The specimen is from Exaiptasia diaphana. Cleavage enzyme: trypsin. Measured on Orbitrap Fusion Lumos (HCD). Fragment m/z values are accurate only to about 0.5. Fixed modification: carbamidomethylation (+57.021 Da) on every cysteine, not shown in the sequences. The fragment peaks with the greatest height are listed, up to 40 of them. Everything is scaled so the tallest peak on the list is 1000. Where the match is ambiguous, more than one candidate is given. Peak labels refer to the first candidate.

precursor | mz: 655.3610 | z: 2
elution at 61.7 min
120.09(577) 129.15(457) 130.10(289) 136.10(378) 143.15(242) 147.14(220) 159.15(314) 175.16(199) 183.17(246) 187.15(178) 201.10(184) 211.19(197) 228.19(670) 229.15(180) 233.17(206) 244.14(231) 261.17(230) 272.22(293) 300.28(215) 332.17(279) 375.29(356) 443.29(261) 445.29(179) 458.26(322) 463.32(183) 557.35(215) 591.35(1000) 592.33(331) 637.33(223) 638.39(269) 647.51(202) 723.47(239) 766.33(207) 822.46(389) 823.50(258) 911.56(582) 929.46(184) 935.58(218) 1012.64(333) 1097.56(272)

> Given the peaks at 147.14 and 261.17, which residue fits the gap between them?
The spacing of 114.03 matches asparagine (N), whose residue mass is 114.04.

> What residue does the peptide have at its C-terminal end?
Lysine, written K.

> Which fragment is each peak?
120.09 imm. F
129.15 y(1)-H2O
136.10 imm. Y
147.14 y(1)
211.19 b(2)-NH3
228.19 b(2)
244.14 y(2)-NH3
261.17 y(2)
332.17 y(3)
375.29 b(3)
445.29 y(4)
591.35 y(5)-NH3
592.33 y(5)-NH3+i
723.47 y(6)
822.46 y(7)
823.50 y(7)+i
935.58 y(8)

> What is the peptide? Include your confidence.
1. LNFIVDYIANK	0.99

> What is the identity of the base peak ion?
That's y(5)-NH3 at m/z 591.35, in other words the last 5 residues (YIANK), charge 1+ after loss of ammonia.

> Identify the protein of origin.
glutamine--tRNA ligase (A0A913YMV0), residues 94 to 104.

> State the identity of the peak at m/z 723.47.
Peak at m/z 723.47, assigned y(6): the last 6 residues (DYIANK), charge 1+.